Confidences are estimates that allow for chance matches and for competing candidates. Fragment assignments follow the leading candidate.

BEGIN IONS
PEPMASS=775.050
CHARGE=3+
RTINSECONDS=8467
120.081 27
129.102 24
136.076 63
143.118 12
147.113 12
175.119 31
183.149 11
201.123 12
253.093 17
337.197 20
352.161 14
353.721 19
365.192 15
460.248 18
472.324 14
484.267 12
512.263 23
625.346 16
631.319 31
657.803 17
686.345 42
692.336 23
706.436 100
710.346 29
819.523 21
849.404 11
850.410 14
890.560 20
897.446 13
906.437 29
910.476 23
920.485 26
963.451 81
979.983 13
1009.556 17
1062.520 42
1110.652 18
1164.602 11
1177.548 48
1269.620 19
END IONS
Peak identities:
175.119 → y(1)
460.248 → y(4)
686.345 → y(6)
849.404 → y(7)
906.437 → y(8)
963.451 → y(9)
1062.520 → y(10)
1177.548 → y(11)
657.803 → y(12)++
979.983 → y(18)++
365.192 → b(4)
512.263 → b(5)
625.346 → b(6)
910.476 → b(9)
631.319 → b(12)++
897.446 → y(17)-H2O++
143.118 → a(2)
337.197 → a(4)
484.267 → a(5)
253.093 → int HD
352.161 → int DVH
120.081 → F immonium
136.076 → Y immonium
Leading candidate: GLGHFLGIDVHDVGGYPEGVER
Chance of being right: 0.99
Mods: none
Elemental formula: C104H155N29O32
Theoretical neutral mass: 2322.1393 Da
Share of listed intensity explained: 61%
Cleavages seen: 13 of 21
Protein match: Xaa-Pro dipeptidase (PEPD, P12955)
Protein's organism: Homo sapiens
Observed mass: 2322.128 Da

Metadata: Taxonomy: Homo sapiens. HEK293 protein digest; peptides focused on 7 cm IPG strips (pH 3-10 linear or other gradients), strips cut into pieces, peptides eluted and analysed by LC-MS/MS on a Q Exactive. The fragmentation method was HCD.